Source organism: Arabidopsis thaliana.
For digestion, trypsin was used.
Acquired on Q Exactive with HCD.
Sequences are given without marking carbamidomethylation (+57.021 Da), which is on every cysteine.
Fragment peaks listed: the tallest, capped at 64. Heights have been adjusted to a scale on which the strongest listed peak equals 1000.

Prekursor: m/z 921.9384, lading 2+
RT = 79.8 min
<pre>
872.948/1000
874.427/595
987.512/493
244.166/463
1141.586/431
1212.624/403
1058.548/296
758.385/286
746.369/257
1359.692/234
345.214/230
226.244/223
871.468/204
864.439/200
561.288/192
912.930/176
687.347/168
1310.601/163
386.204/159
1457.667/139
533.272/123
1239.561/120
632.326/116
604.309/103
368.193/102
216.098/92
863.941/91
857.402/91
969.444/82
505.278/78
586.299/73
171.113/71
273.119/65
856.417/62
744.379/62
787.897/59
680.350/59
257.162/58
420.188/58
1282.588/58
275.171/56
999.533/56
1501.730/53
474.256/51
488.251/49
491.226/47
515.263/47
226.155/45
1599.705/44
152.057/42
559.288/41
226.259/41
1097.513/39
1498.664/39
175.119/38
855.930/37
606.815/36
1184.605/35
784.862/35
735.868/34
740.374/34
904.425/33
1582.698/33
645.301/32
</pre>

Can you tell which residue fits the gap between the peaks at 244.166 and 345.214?
The peaks are 101.048 apart, matching threonine (T) with residue mass 101.048.

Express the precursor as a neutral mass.
1841.862 Da [(m/z − 1.00728) × 2].

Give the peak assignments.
{"244.166": "y2", "345.214": "y3", "474.256": "y4", "561.288": "y5", "632.326": "y6", "746.369": "y7", "874.427": "y8", "987.512": "y9", "1058.548": "y10", "1239.561": "y11", "1310.601": "y12", "1457.667": "y13", "171.113": "b2", "386.204": "b4", "533.272": "b5", "604.309": "b6", "969.444": "b9", "1097.513": "b10", "1282.588": "b12", "1498.664": "b14", "1599.705": "b15", "226.155": "y2-H2O", "856.417": "y8-H2O", "857.402": "y8-NH3", "1141.586": "y11-H3PO4", "1212.624": "y12-H3PO4", "606.815": "y12-H3PO4^2", "1359.692": "y13-H3PO4", "680.350": "y13-H3PO4^2", "744.379": "y14-H3PO4^2", "787.897": "y15-H3PO4^2", "368.193": "b4-H2O", "515.263": "b5-H2O", "586.299": "b6-H2O", "687.347": "b7-H3PO4", "758.385": "b8-H3PO4", "871.468": "b9-H3PO4", "999.533": "b10-H3PO4", "1184.605": "b12-H3PO4", "1501.730": "b15-H3PO4", "505.278": "a5", "872.948": "parent-H3PO4^2", "912.930": "parent-H2O^2", "216.098": "int. SQ", "273.119": "int. GSQ", "420.188": "int. GSQF"}

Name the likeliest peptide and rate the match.
LGSQFAT(ph)AIQNASETPK
ID confidence: very high

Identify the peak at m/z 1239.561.
m/z 1239.561, ion y11, the last 11 residues (TAIQNASETPK), charge 1+.

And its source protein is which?
Protein PLASTID TRANSCRIPTIONALLY ACTIVE 16, chloroplastic (PTAC16, Q9STF2), residues 430 to 446; the same sequence is also encoded elsewhere (other genes: 1).